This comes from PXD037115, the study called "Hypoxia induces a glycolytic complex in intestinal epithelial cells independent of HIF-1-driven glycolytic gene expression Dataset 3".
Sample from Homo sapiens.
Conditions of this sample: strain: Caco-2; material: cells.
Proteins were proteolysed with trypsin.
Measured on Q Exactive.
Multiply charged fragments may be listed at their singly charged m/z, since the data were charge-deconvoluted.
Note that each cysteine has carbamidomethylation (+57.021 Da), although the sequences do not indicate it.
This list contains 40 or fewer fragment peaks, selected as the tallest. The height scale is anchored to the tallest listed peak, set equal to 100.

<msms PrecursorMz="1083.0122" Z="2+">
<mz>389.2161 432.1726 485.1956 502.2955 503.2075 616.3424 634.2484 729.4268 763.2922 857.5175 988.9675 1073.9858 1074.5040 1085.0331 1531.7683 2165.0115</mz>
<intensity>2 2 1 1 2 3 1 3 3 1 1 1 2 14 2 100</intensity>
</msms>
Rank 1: STNEAMEWMNNKLNLQNK
Posterior probability: 99%
Competing matches: nothing close
Modified residues: none | Molecular formula: C90H145N27O31S2 | Calculated mass: 2164.0041 Da | Bonds covered: 10 of 17 | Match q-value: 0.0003 | Protein match: Heat shock 70 kDa protein 4 (HSPA4, P34932) | Residues: 737-754 | Organism: Homo sapiens | Neutral mass: 2164.010 Da
Assignments: 389.2161 y3; 502.2955 y4; 616.3424 y5; 729.4268 y6; 857.5175 y7; 1531.7683 y12; 988.9675 y16^2+; 432.1726 b4; 503.2075 b5; 634.2484 b6; 763.2922 b7; 485.1956 b5-H2O; 1074.5040 parent-NH3^2+; 2165.0115 parent